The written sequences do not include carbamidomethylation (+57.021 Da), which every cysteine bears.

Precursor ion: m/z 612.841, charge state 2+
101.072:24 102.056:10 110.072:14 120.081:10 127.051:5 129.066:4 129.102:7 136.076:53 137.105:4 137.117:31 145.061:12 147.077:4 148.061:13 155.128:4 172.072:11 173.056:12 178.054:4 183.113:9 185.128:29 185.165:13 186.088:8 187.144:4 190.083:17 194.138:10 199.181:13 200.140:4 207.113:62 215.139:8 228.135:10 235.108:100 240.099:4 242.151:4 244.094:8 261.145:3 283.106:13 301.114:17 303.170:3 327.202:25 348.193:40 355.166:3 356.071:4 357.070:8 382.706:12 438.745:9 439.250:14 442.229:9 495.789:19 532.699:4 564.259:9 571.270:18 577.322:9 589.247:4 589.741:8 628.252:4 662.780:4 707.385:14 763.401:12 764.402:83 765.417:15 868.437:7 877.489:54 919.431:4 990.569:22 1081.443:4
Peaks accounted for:
mz,ion
185.128,y1 +R[Label:13C(6)15N(4)]
327.202,y3 +AA
442.229,y4 +D
571.270,y5 +E
707.385,y6 +K[Label:13C(6)15N(2)]
764.402,y7 +G
382.706,y7++
877.489,y8 +L
439.250,y8++
990.569,y9 +L
495.789,y9++
577.322,y10++ +Y
235.108,b2 +AY
348.193,b3 +L
207.113,a2
194.138,int GK[Label:13C(6)15N(2)]
102.056,immonium E
136.076,immonium Y
Peptide: AYLLGK[Label:13C(6)15N(2)]EDAAR[Label:13C(6)15N(4)] [99%]
Mods: a heavy SILAC label on K6 and a heavy SILAC label on R11
Calculated monoisotopic mass: 1223.6629 Da
Matched intensity: 59%
Cleavages seen: 9 of 10
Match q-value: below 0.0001
Precursor neutral mass: 1223.667 Da
Order not fixed by the main ion series: none

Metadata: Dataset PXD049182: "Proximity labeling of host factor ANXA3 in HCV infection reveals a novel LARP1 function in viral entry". Experimental condition: organism: Homo sapiens; hepatitis C virus; strain: Huh7.5; material: cell lysate streptavidin pull-down; extract: biotinylated proteins, streptavidin enrichment, in-gel trypsin digest. Proteolysis: trypsin. Spectra were acquired by HCD fragmentation; the instrument was Q Exactive.